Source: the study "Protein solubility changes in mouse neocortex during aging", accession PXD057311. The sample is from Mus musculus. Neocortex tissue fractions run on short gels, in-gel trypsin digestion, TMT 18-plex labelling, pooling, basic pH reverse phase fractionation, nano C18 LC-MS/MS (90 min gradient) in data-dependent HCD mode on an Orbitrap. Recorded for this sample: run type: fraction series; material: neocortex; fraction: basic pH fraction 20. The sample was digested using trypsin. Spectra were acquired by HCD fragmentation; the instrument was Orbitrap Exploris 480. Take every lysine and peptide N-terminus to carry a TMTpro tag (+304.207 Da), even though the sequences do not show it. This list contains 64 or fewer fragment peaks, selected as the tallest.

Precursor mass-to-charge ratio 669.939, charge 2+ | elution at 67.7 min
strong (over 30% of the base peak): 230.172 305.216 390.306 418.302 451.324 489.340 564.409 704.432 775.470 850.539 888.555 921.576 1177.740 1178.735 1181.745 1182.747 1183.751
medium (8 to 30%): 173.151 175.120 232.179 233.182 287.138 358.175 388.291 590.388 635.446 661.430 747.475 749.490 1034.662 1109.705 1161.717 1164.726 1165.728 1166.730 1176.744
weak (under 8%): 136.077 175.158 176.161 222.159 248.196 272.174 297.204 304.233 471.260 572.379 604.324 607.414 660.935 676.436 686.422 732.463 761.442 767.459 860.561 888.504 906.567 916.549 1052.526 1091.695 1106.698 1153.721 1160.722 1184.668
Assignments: 451.324 [y1+ +K], 564.409 [y2+ +L], 635.446 [y3+ +A], 749.490 [y4+ +N], 850.539 [y5+ +T], 921.576 [y6+ +A], 418.302 [b1+ +I], 489.340 [b2+ +A], 590.388 [b3+ +T], 704.432 [b4+ +N], 775.470 [b5+ +A], 888.555 [b6+ +L], 732.463 [y4-NH3+], 572.379 [b3-H2O+], 686.422 [b4-H2O+], 390.306 [a1+], 676.436 [a4+], 747.475 [a5+], 860.561 [a6+], 660.935 [p-H2O++], 661.430 [p-NH3++], 287.138 [internal-ATN], 358.175 [internal-ATNA], 305.216 [tag ion]
Putative peptide: IATNALK
Assignment confidence: 0.98
Molecular formula: C48[13C]14H109N11[15N]4O16; Cleavages seen: 6 of 6; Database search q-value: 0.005; Protein match: 2',5'-phosphodiesterase 12 (Pde12, Q3TIU4); Position in protein: 77-83; Order not fixed by the main ion series: none